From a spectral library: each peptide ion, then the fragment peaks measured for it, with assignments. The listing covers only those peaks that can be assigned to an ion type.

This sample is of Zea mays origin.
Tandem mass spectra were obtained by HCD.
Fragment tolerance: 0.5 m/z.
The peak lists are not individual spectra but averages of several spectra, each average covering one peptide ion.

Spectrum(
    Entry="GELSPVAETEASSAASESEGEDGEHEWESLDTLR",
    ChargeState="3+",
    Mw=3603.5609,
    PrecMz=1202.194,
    peakList=[
    (389.3, 775, "y3"),
    (617.4, 174, "y5"),
    (704.5, 579, "y6"),
    (833.5, 367, "y7"),
    (995.3, 397, "y17(2+)"),
    (1019.6, 696, "y8"),
    (1020.6, 461, "y8 isotope"),
    (1103.2, 726, "y19(2+)"),
    (1148.6, 479, "y9"),
    (1149.6, 247, "y9 isotope"),
    (1261.4, 842, "y23(2+)"),
    (1285.7, 393, "y10"),
    (1286.7, 329, "y10 isotope"),
    (1296.9, 859, "y24(2+)"),
    (1352.5, 249, "y25-NH3(2+) or y25-H2O(2+)"),
    (1361.4, 422, "y25(2+)"),
    (1412.0, 999, "y26(2+)"),
    (1471.8, 579, "y12"),
    (1472.8, 500, "y12 isotope"),
    (1476.5, 547, "y27(2+)"),
    (1503.0, 244, "y28-H2O(2+)"),
    (1512.1, 958, "y28(2+)"),
    (1586.9, 186, "y13"),
    (1772.9, 229, "y15"),
    (1773.9, 216, "y15 isotope")
]
)
Confidence: 0.99

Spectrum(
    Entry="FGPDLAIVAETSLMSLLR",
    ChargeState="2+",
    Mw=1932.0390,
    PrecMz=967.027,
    peakList=[
    (175.2, 109, "y1"),
    (383.3, 90, "y3-H2O"),
    (417.3, 232, "b4"),
    (470.3, 157, "y4-H2O"),
    (488.5, 91, "y4"),
    (502.3, 99, "a5"),
    (512.4, 94, "b5-H2O"),
    (530.4, 119, "b5"),
    (573.4, 90, "a6"),
    (583.3, 140, "b6-H2O"),
    (601.4, 154, "b6"),
    (619.5, 104, "y5"),
    (686.6, 108, "a7"),
    (714.5, 151, "b7 or y6-H2O"),
    (732.5, 108, "y6"),
    (819.5, 78, "y7"),
    (884.7, 100, "b9 or y17-H2O(2+)"),
    (920.7, 284, "y8"),
    (921.6, 85, "y8 isotope"),
    (1049.7, 308, "y9"),
    (1050.6, 88, "y9 isotope"),
    (1120.7, 770, "y10"),
    (1121.7, 214, "y10 isotope"),
    (1219.8, 999, "y11"),
    (1220.8, 286, "y11 isotope"),
    (1332.9, 551, "y12"),
    (1333.8, 241, "y12 isotope"),
    (1403.9, 457, "y13"),
    (1404.9, 189, "y13 isotope"),
    (1517.0, 106, "y14")
]
)
Confidence: 0.99

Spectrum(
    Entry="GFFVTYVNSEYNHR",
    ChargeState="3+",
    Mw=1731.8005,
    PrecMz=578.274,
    peakList=[
    (136.1, 530, "Y immonium"),
    (175.2, 194, "y1"),
    (177.2, 837, "a2"),
    (205.1, 233, "b2"),
    (307.2, 118, "y7(3+)"),
    (312.2, 107, "y2"),
    (352.2, 210, "b3"),
    (426.3, 121, "y3"),
    (460.4, 135, "y7(2+)"),
    (510.0, 235, "y8(2+)"),
    (589.4, 283, "y4"),
    (590.4, 113, "y4 isotope"),
    (591.5, 208, "y9(2+)"),
    (642.0, 345, "y10(2+)"),
    (691.7, 124, "y11(2+)"),
    (718.5, 187, "y5"),
    (719.5, 96, "y5 isotope"),
    (765.2, 56, "y12(2+)"),
    (805.5, 435, "y6"),
    (806.5, 172, "y6 isotope"),
    (901.5, 51, "y7-H2O"),
    (902.5, 179, "y7-NH3"),
    (903.5, 87, "y7-NH3 isotope"),
    (919.5, 999, "y7"),
    (920.5, 389, "y7 isotope"),
    (1001.5, 89, "y8-NH3"),
    (1018.6, 560, "y8"),
    (1019.6, 255, "y8 isotope"),
    (1181.6, 195, "y9"),
    (1182.7, 96, "y9 isotope"),
    (1282.7, 170, "y10"),
    (1283.7, 107, "y10 isotope")
]
)
Confidence: 0.99

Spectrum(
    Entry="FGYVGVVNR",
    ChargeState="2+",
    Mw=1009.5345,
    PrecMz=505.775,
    peakList=[
    (136.0, 999, "Y immonium"),
    (157.2, 30, "y1-H2O"),
    (158.1, 32, "y1-NH3"),
    (175.2, 145, "y1"),
    (177.1, 180, "a2"),
    (205.1, 136, "b2"),
    (289.2, 45, "y2"),
    (368.2, 183, "b3"),
    (369.2, 31, "b3 isotope"),
    (371.3, 35, "y3-NH3"),
    (388.3, 107, "y3"),
    (439.3, 41, "a4"),
    (487.4, 120, "y4"),
    (488.5, 27, "y4 isotope"),
    (527.4, 31, "y5-NH3"),
    (544.4, 923, "y5"),
    (545.4, 178, "y5 isotope"),
    (643.5, 459, "y6"),
    (644.5, 110, "y6 isotope"),
    (806.5, 140, "y7"),
    (807.6, 40, "y7 isotope"),
    (863.5, 217, "y8"),
    (864.5, 67, "y8 isotope")
]
)
Confidence: 0.99